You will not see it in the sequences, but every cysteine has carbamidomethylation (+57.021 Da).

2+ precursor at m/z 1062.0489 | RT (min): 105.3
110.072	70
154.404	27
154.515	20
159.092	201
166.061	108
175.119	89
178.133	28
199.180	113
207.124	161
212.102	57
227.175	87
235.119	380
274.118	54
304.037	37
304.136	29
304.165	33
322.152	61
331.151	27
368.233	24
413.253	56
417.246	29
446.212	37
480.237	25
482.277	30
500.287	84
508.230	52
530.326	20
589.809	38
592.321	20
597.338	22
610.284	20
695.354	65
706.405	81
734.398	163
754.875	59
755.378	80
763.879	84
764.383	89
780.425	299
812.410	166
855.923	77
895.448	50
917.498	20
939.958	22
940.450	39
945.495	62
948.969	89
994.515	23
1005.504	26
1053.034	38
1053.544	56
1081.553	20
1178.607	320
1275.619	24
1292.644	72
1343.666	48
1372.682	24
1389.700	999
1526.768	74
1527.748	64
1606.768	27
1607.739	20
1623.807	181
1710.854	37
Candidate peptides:
  LIWSPHPNPSVDSYLIER, confident
Calculated mass: 2122.0847 Da; Bond coverage: 16 of 17; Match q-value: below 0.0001; Protein: Fibronectin type III domain protein (HCBAA847_1907, A0AAI8MNT0); Neutral mass: 2122.083 Da
Interpreted peaks: imm(H) at 110.072 | imm(W) at 159.092 | y1+ at 175.119 | a2+ at 199.180 | internal-PH-CO at 207.124 | internal-PN at 212.102 | b2+ at 227.175 | internal-PH at 235.119 | internal-WS at 274.118 | y2+ at 304.165 | internal-SPH at 322.152 | b3+ at 413.253 | y3+ at 417.246 | internal-PHPN at 446.212 | b4-H2O+ at 482.277 | b4+ at 500.287 | internal-WSPH at 508.230 | y4+ at 530.326 | y10++ at 589.809 | b5+ at 597.338 | internal-PNPSVD at 610.284 | y12++ at 695.354 | a6+ at 706.405 | b6+ at 734.398 | y13-H2O++ at 754.875 | y13-NH3++ at 755.378 | y13++ at 763.879 | y13++ isotope at 764.383 | y6+ at 780.425 | y14++ at 812.410 | y15++ at 855.923 | y7+ at 895.448 | a8+ at 917.498 | y16-H2O++ at 939.958 | y16-NH3++ at 940.450 | b8+ at 945.495 | y16++ at 948.969 | y8+ at 994.515 | y17++ at 1005.504 | precursor-H2O++ at 1053.034 | precursor-NH3++ at 1053.544 | y9+ at 1081.553 | y10+ at 1178.607 | y11-NH3+ at 1275.619 | y11+ at 1292.644 | b12+ at 1343.666 | y12-NH3+ at 1372.682 | y12+ at 1389.700 | y13+ at 1526.768 | y14-NH3+ at 1606.768 | y14+ at 1623.807 | y15+ at 1710.854

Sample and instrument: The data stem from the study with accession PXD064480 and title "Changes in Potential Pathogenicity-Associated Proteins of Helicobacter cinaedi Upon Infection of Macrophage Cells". Species sampled: Helicobacter cinaedi CCUG 18818 = ATCC BAA-847. Conditions of this sample: strain: ATCC BAA-847. Digest: trypsin. Acquisition was done on Q Exactive HF.